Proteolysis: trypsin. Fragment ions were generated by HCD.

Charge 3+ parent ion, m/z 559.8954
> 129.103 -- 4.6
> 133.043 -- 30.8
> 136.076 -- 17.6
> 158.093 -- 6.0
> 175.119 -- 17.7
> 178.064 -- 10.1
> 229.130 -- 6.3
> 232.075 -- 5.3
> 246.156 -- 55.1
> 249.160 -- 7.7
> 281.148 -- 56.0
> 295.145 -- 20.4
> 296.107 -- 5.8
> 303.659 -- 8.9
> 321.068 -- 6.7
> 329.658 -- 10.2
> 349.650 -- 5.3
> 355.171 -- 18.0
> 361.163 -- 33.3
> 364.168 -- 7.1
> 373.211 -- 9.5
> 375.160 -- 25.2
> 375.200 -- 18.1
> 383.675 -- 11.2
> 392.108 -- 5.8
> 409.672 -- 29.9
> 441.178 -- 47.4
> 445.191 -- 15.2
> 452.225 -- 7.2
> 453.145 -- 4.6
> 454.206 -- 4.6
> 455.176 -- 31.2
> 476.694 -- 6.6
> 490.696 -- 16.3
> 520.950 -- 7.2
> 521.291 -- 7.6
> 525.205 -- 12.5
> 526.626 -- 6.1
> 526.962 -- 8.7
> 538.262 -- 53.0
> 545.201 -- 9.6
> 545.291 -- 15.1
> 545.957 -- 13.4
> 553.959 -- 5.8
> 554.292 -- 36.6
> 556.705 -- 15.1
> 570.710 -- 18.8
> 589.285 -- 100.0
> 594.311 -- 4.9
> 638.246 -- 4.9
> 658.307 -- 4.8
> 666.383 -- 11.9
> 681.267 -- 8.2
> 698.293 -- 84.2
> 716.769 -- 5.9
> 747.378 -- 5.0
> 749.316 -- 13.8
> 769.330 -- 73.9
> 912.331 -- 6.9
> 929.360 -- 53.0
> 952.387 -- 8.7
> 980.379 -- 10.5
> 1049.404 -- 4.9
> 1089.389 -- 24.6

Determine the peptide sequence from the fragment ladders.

The precursor ion (m/z 559.8954, charge 3+) has a neutral mass of 1676.664 Da.

Here is the y series, read from the C-terminus and starting from water plus a proton (19.018):
y1 175.119: +156.101 = R
y2 246.156: +71.037 = A
y3 375.200: +129.044 = E
y4 538.262: +163.062 = Y
y5 698.293: +160.031 = C(+57.02)
y6 769.330: +71.037 = A
y7 929.360: +160.030 = C(+57.02)
y8 1089.389: +160.029 = C(+57.02)
Step from the final y ion to the whole peptide (MH+): 588.28 = an unassigned stretch

From the N-terminus, the b series, with one proton (1.007) as its origin:
b? 355.171: +354.164 = an unassigned stretch
b? 452.225: +97.054 = P
b? 589.285: +137.060 = H
b? 749.316: +160.031 = C(+57.02)
b? 980.379: +231.063 = tentatively A + C(+57.02), order unknown

Together the steps give <gap 354.164>PHC(cam)C(cam)AC(cam)YEAR, with each open stretch written as its mass.

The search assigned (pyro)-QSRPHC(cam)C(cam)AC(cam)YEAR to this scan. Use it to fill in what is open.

Gap 354.164 -> (pyro)-QSR (354.165)
Its calculated mass is 1676.661 Da, and the precursor gives 1676.664.

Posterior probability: 99%
Peaks accounted for: 133.043 Imm-C(cam), 136.076 Imm-Y, 158.093 y1-NH3, 175.119 y1, 229.130 y2-NH3, 232.075 internal C(cam)A, 246.156 y2, 295.145 b5^2+, 321.068 internal C(cam)C(cam), 349.650 y5^2+, 355.171 b3, 375.160 b6^2+, 375.200 y3, 392.108 internal C(cam)C(cam)A, 452.225 b4, 453.145 internal C(cam)YE, 455.176 b7^2+, 490.696 b8^2+, 538.262 y4, 545.201 y8^2+, 570.710 b9^2+, 589.285 b5, 681.267 y5-NH3, 698.293 y5, 716.769 b11^2+, 749.316 b6, 769.330 y6, 912.331 y7-NH3, 929.360 y7, 952.387 a8, 980.379 b8, 1089.389 y8